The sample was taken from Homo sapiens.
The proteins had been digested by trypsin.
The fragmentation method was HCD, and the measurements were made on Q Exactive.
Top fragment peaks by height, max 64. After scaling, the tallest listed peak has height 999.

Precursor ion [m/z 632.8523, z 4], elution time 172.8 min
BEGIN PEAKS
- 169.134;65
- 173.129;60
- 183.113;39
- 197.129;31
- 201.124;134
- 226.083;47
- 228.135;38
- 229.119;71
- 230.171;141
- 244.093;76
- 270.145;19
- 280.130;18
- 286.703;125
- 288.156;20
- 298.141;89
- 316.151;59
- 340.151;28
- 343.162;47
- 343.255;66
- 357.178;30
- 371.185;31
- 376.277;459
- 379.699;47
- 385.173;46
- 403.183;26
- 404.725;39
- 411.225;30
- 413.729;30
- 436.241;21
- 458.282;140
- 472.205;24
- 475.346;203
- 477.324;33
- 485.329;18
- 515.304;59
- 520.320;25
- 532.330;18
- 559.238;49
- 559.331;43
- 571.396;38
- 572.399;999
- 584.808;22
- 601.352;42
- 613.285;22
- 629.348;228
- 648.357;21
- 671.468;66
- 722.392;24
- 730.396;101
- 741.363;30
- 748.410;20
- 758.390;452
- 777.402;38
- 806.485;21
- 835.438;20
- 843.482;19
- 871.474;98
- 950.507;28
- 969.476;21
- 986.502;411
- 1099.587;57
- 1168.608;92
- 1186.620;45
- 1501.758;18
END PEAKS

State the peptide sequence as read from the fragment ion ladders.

The precursor at m/z 632.8523 with charge 4+ has a neutral mass of 2527.380 Da.

y ions: C-terminus first, starting mass water plus a proton (19.018):
y1 376.277: +357.259 = K(+229.16)
y2 475.346: +99.069 = V
y3 572.399: +97.053 = P
y4 671.468: +99.069 = V
End of the y ladder to MH+: 1856.92 = an unassigned stretch

b series from the N-terminal end, starting value H+ (1.007):
b1 343.255: +342.248 = L/I with the terminal +229.16
b2 458.282: +115.027 = D
b3 515.304: +57.022 = G
b4 629.348: +114.044 = N
b5 758.390: +129.042 = E
b6 871.474: +113.084 = L/I
b7 986.502: +115.028 = D
b8 1099.587: +113.085 = L/I
b9 1186.620: +87.033 = S
b? 1501.758: +315.138 = a gap that may be E + W (this step gives no order)

The complement of y 671.468 lies 356.17 from b 1501.758: an unassigned stretch

Putting the steps together: (tmt)-LDGNELDLS{315.138}{356.17}VPVK(tmt). This is not a full sequence. Mass does not tell L from I, so L stands for either.

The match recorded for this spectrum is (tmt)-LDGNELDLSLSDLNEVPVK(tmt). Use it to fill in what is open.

- LSD: calculated 315.143, observed 315.138
- LNE: calculated 356.170, observed 356.17
Its calculated mass is 2527.379 Da, and the precursor gives 2527.380.

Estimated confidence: 0.99
Ion assignments: 376.277 [y1] | 475.346 [y2] | 572.399 [y3] | 286.703 [y3++] | 671.468 [y4] | 343.255 [b1] | 458.282 [b2] | 515.304 [b3] | 629.348 [b4] | 758.390 [b5] | 871.474 [b6] | 986.502 [b7] | 1099.587 [b8] | 1186.620 [b9] | 1501.758 [b12] | 741.363 [b5-NH3] | 969.476 [b7-NH3] | 1168.608 [b9-H2O] | 601.352 [a4] | 730.396 [a5] | 843.482 [a6] | 169.134 [int(VP-CO)] | 173.129 [int(LS-CO)] | 183.113 [int(LS-H2O)] | 197.129 [int(VP)] | 201.124 [int(LS)] | 226.083 [int(NE-H2O)] | 228.135 [int(LN)] | 229.119 [int(LD)] | 244.093 [int(NE)] | 270.145 [int(SLS-H2O)] | 288.156 [int(SLS)] | 298.141 [int(DLS-H2O)] | 316.151 [int(DLS)] | 343.162 [int(DLN)] | 357.178 [int(NEL)] | 403.183 [int(SLSD)] | 472.205 [int(NELD)] | 230.171 [tag ion]